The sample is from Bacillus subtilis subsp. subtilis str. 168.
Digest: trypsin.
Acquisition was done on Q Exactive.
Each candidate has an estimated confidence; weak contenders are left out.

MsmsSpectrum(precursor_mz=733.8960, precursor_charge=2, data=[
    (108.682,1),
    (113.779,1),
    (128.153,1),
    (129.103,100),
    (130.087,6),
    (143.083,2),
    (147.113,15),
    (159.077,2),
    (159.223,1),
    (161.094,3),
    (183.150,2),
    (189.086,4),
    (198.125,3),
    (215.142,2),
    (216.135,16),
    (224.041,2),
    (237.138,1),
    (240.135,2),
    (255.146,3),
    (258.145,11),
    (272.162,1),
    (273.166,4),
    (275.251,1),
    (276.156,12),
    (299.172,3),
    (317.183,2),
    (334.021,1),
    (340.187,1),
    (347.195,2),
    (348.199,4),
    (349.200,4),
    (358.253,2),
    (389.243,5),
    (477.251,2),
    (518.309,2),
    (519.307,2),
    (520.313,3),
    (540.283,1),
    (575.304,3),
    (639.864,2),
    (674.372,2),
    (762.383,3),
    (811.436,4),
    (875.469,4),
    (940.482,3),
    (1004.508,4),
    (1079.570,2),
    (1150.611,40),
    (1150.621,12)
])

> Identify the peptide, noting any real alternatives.
* TSKPLEHVADIEK, near certain, 99%

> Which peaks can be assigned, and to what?
y1 = 147.11; y2 = 276.16; y3 = 389.24; y5 = 575.30; y6 = 674.37; y7 = 811.44; y8 = 940.48; y10 = 1150.61; y11^2 = 639.86; b2 = 189.09; b3 = 317.18; y1-H2O = 129.10; y1-NH3 = 130.09; y2-H2O = 258.15; b3-H2O = 299.17; b8-NH3 = 875.47; a2 = 161.09; internal-PLE = 340.19